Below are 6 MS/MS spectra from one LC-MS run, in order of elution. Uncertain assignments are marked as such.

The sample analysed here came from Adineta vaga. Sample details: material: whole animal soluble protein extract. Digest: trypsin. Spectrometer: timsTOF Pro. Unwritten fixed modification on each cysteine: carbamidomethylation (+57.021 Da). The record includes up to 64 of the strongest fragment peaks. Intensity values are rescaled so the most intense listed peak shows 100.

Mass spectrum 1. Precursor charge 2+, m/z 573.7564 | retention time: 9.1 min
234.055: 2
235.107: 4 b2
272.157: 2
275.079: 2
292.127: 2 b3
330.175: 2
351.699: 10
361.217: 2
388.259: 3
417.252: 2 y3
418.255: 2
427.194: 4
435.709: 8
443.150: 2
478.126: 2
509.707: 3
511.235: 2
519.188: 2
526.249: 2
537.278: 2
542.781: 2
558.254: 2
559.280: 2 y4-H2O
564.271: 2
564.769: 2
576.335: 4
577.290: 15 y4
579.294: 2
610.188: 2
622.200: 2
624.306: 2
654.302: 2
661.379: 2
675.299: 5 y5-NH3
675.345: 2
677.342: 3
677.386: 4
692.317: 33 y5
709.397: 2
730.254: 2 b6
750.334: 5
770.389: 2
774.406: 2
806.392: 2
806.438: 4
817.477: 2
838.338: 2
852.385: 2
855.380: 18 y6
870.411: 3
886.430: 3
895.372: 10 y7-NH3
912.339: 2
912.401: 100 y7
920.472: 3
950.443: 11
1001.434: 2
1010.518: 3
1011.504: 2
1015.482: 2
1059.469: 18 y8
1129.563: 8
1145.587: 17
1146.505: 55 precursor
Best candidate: SFGYDCNKR
Match confidence: 99%
Competing matches: nothing close

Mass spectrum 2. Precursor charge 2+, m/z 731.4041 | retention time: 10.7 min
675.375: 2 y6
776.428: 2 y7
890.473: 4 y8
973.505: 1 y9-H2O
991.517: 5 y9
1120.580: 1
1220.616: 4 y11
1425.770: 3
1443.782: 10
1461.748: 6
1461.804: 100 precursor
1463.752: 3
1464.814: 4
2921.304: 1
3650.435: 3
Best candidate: KLTQTNTSTNVVR
Match confidence: 90%
Competing matches: nothing close

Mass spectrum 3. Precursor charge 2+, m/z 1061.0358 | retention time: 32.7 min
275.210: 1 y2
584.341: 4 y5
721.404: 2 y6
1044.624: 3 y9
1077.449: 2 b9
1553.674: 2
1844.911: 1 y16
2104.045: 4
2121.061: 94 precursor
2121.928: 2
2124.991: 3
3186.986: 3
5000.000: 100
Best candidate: YIQENEQGDPLIHPPDKK
Match confidence: 45%
Competing matches: YIQENEQGDPLLHPPDKK 45%
The sequence fits with Ile and with Leu.

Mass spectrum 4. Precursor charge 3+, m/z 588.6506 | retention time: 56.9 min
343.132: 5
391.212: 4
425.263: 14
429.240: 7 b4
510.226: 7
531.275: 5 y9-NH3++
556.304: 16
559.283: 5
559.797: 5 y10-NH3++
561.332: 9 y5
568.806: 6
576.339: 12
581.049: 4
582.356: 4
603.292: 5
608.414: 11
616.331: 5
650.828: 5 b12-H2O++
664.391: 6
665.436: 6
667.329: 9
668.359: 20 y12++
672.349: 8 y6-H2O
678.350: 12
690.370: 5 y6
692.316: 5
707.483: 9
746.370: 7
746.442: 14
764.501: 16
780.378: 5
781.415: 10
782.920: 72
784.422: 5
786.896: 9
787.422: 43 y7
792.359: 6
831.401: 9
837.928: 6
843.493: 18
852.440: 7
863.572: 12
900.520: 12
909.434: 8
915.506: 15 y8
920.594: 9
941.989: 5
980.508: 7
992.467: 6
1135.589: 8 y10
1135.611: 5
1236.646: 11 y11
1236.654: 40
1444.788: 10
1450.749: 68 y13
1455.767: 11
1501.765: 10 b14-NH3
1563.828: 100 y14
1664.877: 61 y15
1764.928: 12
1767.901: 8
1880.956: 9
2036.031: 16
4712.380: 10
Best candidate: VTLDVTGYKPEDLSVK
Match confidence: 99%
Competing matches: nothing close

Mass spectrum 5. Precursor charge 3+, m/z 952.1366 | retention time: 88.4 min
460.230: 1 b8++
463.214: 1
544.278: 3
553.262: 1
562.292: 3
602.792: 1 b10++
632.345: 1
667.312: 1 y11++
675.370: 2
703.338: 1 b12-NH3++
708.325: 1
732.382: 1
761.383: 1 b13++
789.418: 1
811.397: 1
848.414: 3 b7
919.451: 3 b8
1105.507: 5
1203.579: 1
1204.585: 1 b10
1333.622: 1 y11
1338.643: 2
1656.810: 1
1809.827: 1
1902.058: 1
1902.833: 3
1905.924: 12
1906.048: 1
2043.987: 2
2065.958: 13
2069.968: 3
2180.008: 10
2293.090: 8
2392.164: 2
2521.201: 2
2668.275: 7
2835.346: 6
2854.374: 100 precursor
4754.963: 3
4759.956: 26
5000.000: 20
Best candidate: KIFSEQDAERAM[Oxidation]VCLLLSENDDVR
Match confidence: 60%
Competing matches: something unlisted 40%

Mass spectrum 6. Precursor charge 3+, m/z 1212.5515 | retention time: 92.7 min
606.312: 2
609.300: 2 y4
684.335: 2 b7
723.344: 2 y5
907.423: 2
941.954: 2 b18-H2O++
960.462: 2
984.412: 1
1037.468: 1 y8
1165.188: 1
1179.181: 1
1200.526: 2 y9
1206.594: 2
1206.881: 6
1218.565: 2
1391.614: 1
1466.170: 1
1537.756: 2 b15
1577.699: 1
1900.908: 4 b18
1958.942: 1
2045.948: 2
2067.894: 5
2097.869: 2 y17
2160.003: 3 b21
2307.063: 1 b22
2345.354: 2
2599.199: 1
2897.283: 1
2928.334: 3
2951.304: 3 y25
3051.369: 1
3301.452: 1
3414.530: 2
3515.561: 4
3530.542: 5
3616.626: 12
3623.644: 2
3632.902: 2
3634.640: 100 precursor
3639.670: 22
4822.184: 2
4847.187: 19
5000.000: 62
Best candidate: AAQNEAVGFATNHIIMTMGSDFQYENANEWFK picked at isotope +1
Match confidence: 85%
Competing matches: AAQDEAVGFATNHIIMTMGSDFQYENANEWFK 5%
Different peptides fit this precursor.